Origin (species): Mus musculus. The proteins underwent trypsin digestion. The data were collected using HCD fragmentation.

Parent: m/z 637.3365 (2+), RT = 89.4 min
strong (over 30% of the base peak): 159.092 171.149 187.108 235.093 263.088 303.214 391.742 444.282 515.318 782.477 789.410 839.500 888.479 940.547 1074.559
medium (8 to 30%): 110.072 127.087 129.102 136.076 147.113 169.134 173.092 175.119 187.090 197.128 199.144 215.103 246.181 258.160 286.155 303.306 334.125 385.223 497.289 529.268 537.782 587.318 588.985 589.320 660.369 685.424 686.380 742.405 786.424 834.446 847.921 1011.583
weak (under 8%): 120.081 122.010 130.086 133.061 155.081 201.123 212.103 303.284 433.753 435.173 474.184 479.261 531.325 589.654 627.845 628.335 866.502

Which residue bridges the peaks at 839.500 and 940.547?
The distance between the peaks is 101.047, which fits the residue mass of threonine (T), 101.048.

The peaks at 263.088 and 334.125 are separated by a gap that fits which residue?
gap=71.037; residue=alanine (A); residue mass=71.037

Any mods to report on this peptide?
Yes, it has methylthio (MMTS) blocking on C1.

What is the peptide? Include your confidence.
C(+45.99)LATGPGIAPTVK, probability 99%

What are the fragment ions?
a1	122.01
int. GP-CO	127.09
y1-H2O	129.10
y1-NH3	130.09
y1	147.11
int. GP	155.08
int. AT	173.09
int. TV	201.12
int. GPG	212.10
a2	235.09
y2	246.18
b2	263.09
b3	334.13
y8²⁺	391.74
b4	435.17
y4	444.28
b5-H2O	474.18
y11-H2O²⁺	497.29
y5	515.32
precursor-H2O²⁺	628.34
y7	685.42
y8	782.48
y9	839.50
y10	940.55
y11	1011.58

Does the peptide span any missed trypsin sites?
No.

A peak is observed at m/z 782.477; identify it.
mz=782.477; ion=y8; description=the last 8 residues (PGIAPTVK), charge 1+

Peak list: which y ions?
y1, y2, y4, y5, y7, y8, y9, y10 and y11.